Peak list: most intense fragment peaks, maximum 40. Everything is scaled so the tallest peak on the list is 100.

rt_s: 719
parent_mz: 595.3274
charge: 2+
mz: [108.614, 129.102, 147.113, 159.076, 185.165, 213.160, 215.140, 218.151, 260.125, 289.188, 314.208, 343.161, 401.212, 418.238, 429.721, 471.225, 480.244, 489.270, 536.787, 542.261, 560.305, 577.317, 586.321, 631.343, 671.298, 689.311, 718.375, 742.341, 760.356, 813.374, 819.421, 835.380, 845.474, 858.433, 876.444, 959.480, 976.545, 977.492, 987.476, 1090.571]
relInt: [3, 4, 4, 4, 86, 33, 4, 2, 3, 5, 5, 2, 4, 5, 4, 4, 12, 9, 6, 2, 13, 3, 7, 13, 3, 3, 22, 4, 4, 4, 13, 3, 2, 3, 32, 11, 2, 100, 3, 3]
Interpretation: VITGTSAAAEAAK
Posterior probability: 99%
Competing matches: none
Mods: none
Intensity explained: 90%
Backbone bonds with an ion: 11 of 12
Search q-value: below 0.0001
Species: Methanococcus maripaludis
Observed mass: 1188.640 Da
Residues the ladder does not order: A9-E10
Peak assignments: 129.102 is y1-H2O | 147.113 is y1 | 159.076 is int. TG | 185.165 is a2 | 213.160 is b2 | 215.140 is int. IT | 218.151 is y2 | 260.125 is int. TGT | 289.188 is y3 | 314.208 is b3 | 343.161 is int. AAAE | 401.212 is y9-H2O 2+ | 429.721 is y10-H2O 2+ | 480.244 is y11-H2O 2+ | 489.270 is y5 | 536.787 is y12-H2O 2+ | 560.305 is y6 | 586.321 is precursor-H2O 2+ | 631.343 is y7 | 718.375 is y8 | 819.421 is y9 | 858.433 is y10-H2O | 876.444 is y10 | 959.480 is y11-H2O | 977.492 is y11 | 1090.571 is y12

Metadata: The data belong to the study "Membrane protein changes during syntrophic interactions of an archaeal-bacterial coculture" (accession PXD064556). Species listed for the study: Nitratidesulfovibrio vulgaris str. Hildenborough and Methanococcus maripaludis S2. Conditions of this sample: treatment: monoculture; material: whole cells; medium: CCMA medium, anaerobic, 37 °C; time: stationary phase. Digest: trypsin. Setup: Orbitrap Exploris 480, HCD.